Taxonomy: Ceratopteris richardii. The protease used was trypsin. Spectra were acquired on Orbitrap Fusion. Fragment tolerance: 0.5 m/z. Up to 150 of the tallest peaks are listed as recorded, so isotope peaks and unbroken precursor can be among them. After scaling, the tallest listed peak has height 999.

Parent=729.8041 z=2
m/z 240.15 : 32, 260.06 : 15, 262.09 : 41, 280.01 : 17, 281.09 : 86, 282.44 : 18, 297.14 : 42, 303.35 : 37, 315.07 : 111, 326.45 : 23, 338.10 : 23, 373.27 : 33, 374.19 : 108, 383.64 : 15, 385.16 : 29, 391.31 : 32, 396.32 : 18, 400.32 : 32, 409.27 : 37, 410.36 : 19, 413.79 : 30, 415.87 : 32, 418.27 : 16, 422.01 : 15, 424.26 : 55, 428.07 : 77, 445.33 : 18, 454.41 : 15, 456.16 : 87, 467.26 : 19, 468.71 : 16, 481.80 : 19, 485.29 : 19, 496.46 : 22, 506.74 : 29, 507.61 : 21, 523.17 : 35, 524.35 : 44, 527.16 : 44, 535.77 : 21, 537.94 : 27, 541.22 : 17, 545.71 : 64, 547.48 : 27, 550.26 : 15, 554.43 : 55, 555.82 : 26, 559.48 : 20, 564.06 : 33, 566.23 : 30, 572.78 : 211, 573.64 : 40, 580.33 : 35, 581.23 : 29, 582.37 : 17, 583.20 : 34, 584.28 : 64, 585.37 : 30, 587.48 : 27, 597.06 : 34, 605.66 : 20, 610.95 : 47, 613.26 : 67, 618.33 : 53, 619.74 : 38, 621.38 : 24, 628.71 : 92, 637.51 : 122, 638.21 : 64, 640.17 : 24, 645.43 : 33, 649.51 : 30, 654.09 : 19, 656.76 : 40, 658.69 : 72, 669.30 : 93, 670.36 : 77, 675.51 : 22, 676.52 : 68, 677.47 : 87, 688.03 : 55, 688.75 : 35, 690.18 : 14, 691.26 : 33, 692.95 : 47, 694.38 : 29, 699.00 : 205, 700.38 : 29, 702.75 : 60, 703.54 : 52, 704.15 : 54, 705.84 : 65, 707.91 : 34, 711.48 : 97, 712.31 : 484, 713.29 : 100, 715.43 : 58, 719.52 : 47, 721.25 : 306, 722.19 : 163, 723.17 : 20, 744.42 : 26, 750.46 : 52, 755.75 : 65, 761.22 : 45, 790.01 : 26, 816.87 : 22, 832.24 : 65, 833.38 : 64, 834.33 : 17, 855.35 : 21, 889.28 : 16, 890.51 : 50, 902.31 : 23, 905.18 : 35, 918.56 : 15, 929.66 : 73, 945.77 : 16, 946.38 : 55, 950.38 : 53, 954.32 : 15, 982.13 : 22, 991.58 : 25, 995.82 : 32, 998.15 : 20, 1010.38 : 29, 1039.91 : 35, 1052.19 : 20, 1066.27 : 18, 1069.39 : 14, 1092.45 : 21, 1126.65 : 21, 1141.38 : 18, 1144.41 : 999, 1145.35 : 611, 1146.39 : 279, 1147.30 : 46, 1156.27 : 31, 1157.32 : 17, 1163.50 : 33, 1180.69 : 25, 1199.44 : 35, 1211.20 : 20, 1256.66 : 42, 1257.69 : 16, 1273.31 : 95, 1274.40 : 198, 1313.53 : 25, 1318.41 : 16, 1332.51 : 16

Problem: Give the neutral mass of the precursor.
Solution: Result 1457.594 Da; calc: (m/z − 1.00728) × 2.

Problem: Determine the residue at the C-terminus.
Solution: That is lysine (K).

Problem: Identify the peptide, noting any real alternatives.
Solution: GQEPTNYDYEDK
Estimated confidence: very strong

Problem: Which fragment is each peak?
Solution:
262.09,y2
297.14,b3-H2O
315.07,b3
374.19,y3-NH3
572.78,y9++
637.51,y10++
669.30,y5
832.24,y6
905.18,b8
946.38,y7
1144.41,y9
1145.35,y9 iso1
1273.31,y10